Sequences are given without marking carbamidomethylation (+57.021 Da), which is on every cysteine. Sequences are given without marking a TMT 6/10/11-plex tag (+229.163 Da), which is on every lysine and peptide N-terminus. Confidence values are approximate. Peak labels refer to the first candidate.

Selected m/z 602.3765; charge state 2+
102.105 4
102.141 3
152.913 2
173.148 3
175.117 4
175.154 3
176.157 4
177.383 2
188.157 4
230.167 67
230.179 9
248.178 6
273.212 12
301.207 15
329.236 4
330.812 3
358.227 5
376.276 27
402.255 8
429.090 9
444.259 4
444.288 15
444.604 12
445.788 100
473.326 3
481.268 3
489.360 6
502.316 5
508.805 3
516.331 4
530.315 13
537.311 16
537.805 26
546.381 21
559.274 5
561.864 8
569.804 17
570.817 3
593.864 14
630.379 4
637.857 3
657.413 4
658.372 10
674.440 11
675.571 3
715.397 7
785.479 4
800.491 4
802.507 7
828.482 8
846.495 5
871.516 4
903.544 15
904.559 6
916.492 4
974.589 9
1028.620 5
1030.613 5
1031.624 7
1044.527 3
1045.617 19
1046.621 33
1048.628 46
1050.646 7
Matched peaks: {"376.276": "y1 +K", "489.360": "y2 +L", "546.381": "y3 +G", "674.440": "y4 +Q", "802.507": "y5 +Q", "903.544": "y6 +T", "301.207": "b1 +A", "402.255": "b2 +T", "530.315": "b3 +Q", "658.372": "b4 +Q", "715.397": "b5 +G", "828.482": "b6 +L", "657.413": "y4-NH3", "785.479": "y5-NH3", "273.212": "a1", "502.316": "a3", "630.379": "a4", "593.864": "precursor-NH3^2+"}
Top candidate: ATQQGLK
Estimated confidence: 99%
Close rivals: none close
Formula: C47[13C]8H96N12[15N]2O15
Calculated mass: 1202.7389 Da
Backbone bonds with an ion: 6 of 6
Species: Rattus norvegicus
Neutral mass: 1202.738 Da
Order taken from the database: none

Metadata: Biological source: Rattus norvegicus. Experimental condition: strain: INS-1E; material: cell lysate; medium: Krebs-Ringer bicarbonate HEPES buffer; multiplexed conditions: high glucose 16.7 mM and low glucose 2.5 mM at 5, 30 and 60 min. Proteolysis was carried out with trypsin. Data acquired on LTQ Orbitrap Elite.